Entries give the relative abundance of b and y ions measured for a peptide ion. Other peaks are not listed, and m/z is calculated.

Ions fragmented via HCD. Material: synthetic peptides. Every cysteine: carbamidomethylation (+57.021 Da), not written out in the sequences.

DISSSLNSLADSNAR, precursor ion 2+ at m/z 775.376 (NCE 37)
(175.1190 20%) "y1",
(229.1183 63%) "b2",
(246.1561 9%) "y2",
(316.1503 23%) "b3",
(360.1990 8%) "y3",
(403.1823 3%) "b4",
(447.2310 100%) "y4",
(490.2144 4%) "b5",
(562.2579 35%) "y5",
(633.2951 73%) "y6",
(746.3792 37%) "y7",
(833.4112 57%) "y8",
(947.4541 86%) "y9",
(1060.5382 29%) "y10",
(1147.5702 29%) "y11",
(1234.6022 19%) "y12",
(1304.5964 6%) "b13",
(1321.6343 26%) "y13"

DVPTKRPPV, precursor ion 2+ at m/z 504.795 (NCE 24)
(215.1026 4%) "b2",
(312.1918 1%) "y3",
(397.7478 100%) "y7++",
(447.2820 11%) "y8++",
(468.2929 1%) "y4",
(596.3879 1%) "y5",
(697.4355 2%) "y6",
(794.4883 10%) "y7"

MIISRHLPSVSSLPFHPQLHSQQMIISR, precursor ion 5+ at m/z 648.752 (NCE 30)
(175.1190 12%) "y1",
(245.1318 28%) "b2",
(369.7076 19%) "b6++",
(375.2350 30%) "y3",
(426.2496 26%) "b7++",
(438.2420 4%) "y7++",
(474.7760 2%) "b8++",
(488.3191 25%) "y4",
(525.6122 4%) "y13+++",
(567.8262 5%) "b10++",
(601.3490 12%) "b5",
(601.6627 4%) "b16+++",
(606.8295 4%) "y10++",
(606.9859 32%) "y15+++",
(611.3423 3%) "b11++",
(619.3596 33%) "y5",
(644.6806 4%) "y16+++",
(654.8583 6%) "b12++",
(702.7020 16%) "y18+++",
(711.4003 17%) "b13++",
(719.3852 86%) "y12++",
(735.7247 7%) "y19+++",
(738.4080 64%) "b6",
(747.4182 27%) "y6",
(759.9267 3%) "b14++",
(787.9146 16%) "y13++",
(797.0864 23%) "y21+++",
(833.4609 4%) "b15++",
(851.4920 66%) "b7",
(861.4489 9%) "y14++",
(874.4638 5%) "b23+++",
(875.4767 11%) "y7",
(901.9904 8%) "b16++",
(909.9752 100%) "y15++",
(962.5088 20%) "y8",
(966.5173 11%) "y16++",
(1010.0333 9%) "y17++",
(1053.5493 30%) "y18++",
(1099.5677 14%) "y9",
(1146.5995 12%) "y20++",
(1212.6517 3%) "y10",
(1437.7631 18%) "y12"

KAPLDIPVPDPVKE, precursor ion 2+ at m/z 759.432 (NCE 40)
(148.0604 2%) "y1",
(200.1394 8%) "b2",
(276.1554 100%) "y2",
(368.2236 2%) "b7++",
(375.2238 10%) "y3",
(410.2762 4%) "b4",
(472.2766 88%) "y4",
(525.3031 12%) "b5",
(587.3035 4%) "y5",
(638.3872 15%) "b6",
(684.3563 56%) "y6",
(783.4247 4%) "y7",
(834.5084 10%) "b8",
(880.4775 27%) "y8",
(993.5615 6%) "y9",
(1046.5880 8%) "b10",
(1108.5885 6%) "y10",
(1221.6725 2%) "y11",
(1318.7253 2%) "y12"

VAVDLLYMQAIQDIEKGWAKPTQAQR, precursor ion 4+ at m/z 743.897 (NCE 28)
(171.1128 100%) "b2",
(175.1190 6%) "y1",
(270.1812 14%) "b3",
(350.6905 9%) "y6++",
(374.2146 2%) "y3",
(385.2082 26%) "b4",
(414.7379 8%) "y7++",
(450.2565 3%) "y8++",
(498.2922 20%) "b5",
(502.2732 2%) "y4",
(543.2961 5%) "y9++",
(571.8069 7%) "y10++",
(585.9761 3%) "y15+++",
(603.3209 2%) "y5",
(611.3763 12%) "b6",
(623.6708 6%) "y16+++",
(635.8544 11%) "y11++",
(647.3498 13%) "y17+++",
(690.0360 19%) "y18+++",
(700.3737 72%) "y6",
(733.7161 46%) "y19+++",
(756.9177 10%) "y13++",
(774.4396 5%) "b7",
(788.0706 70%) "y20+++",
(814.4312 21%) "y14++",
(825.7653 42%) "y21+++",
(828.4686 10%) "y7",
(863.4600 14%) "y22+++",
(878.4604 40%) "y15++",
(899.5057 9%) "y8",
(901.8023 26%) "y23+++",
(905.4801 2%) "b8",
(934.8251 20%) "y24+++",
(935.0025 28%) "y16++",
(958.5042 11%) "y25+++",
(970.5211 49%) "y17++",
(1034.5503 34%) "y18++",
(1085.5851 3%) "y9",
(1100.0706 37%) "y19++",
(1104.5758 2%) "b10",
(1142.6066 7%) "y10",
(1181.6023 32%) "y20++",
(1238.1443 6%) "y21++",
(1270.7015 2%) "y11"

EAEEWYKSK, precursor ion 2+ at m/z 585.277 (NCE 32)
(147.1128 23%) "y1",
(201.0870 41%) "b2",
(234.1448 64%) "y2",
(362.2398 75%) "y3",
(485.2375 17%) "y7++",
(520.7560 33%) "y8++",
(525.3031 100%) "y4",
(711.3824 88%) "y5",
(840.4250 73%) "y6",
(969.4677 69%) "y7"

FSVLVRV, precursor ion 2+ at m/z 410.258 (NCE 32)
(118.0863 9%) "y1",
(235.1077 27%) "b2",
(274.1874 12%) "y2",
(373.2558 26%) "y3",
(486.3398 100%) "y4",
(585.4083 100%) "y5",
(672.4403 67%) "y6",
(702.4297 5%) "b6"

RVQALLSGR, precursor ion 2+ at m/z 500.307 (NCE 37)
(175.1190 78%) "y1",
(228.1399 9%) "b4++",
(232.1404 12%) "y2",
(256.1768 9%) "b2",
(284.6819 5%) "b5++",
(319.1725 21%) "y3",
(384.2354 12%) "b3",
(384.7400 2%) "b7++",
(432.2565 21%) "y4",
(455.2725 47%) "b4",
(545.3406 24%) "y5",
(568.3566 90%) "b5",
(616.3777 47%) "y6",
(681.4406 57%) "b6",
(744.4363 86%) "y7",
(768.4727 29%) "b7",
(825.4941 36%) "b8",
(843.5047 100%) "y8"

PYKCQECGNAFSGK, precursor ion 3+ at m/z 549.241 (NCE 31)
(147.1128 5%) "y1",
(204.1343 10%) "y2",
(261.1234 5%) "b2",
(291.1663 16%) "y3",
(389.2183 2%) "b3",
(403.6787 4%) "b6++",
(420.6871 3%) "y8++",
(438.2347 11%) "y4",
(483.6940 4%) "b7++",
(509.2718 7%) "y5",
(549.2490 100%) "b4",
(569.2263 3%) "b9++",
(604.7448 6%) "b10++",
(623.3148 5%) "y6",
(629.2530 3%) "y11++",
(677.3076 3%) "b5",
(680.3362 22%) "y7",
(693.3005 26%) "y12++",
(774.8322 42%) "y13++",
(806.3502 3%) "b6",
(840.3669 19%) "y8",
(969.4095 6%) "y9",
(1257.4987 8%) "y11"